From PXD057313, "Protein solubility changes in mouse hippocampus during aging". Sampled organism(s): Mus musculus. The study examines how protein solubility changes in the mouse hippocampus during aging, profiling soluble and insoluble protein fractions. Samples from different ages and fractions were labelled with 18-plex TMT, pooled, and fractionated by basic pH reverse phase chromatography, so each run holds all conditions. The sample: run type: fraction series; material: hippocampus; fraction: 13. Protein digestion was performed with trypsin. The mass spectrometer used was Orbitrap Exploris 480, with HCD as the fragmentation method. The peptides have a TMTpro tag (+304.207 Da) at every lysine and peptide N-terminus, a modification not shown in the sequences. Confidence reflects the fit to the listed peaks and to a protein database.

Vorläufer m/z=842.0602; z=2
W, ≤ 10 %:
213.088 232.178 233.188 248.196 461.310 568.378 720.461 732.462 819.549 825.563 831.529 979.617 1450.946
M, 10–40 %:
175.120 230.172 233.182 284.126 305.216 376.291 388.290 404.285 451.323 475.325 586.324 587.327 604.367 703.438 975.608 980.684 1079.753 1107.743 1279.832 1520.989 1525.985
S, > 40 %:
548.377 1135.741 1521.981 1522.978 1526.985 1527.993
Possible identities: {"VAEVKPK": "confident, 98%"}
Modified residues: only the fixed ones
Elemental formula: C59[13C]21H138N12[15N]6O19
Monoisotopic mass: 1682.0912 Da
Error: +8.7 ppm
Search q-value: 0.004
Protein match: Disheveled-associated activator of morphogenesis 1 (Daam1, Q8BPM0)
Stretches of unproven order: none
Fragment annotation:
- y2, 548.377
- b5, 1135.741
- b1, 404.285
- b3, 604.367
- intact tag, 305.216
- y6, 1279.832
- b4, 703.438
- y3, 980.684
- y4, 1079.753
- y1, 451.323
- b2, 475.325
- a1, 376.291
- a5, 1107.743
- b5 2+, 568.378
- internal-AEVK, 732.462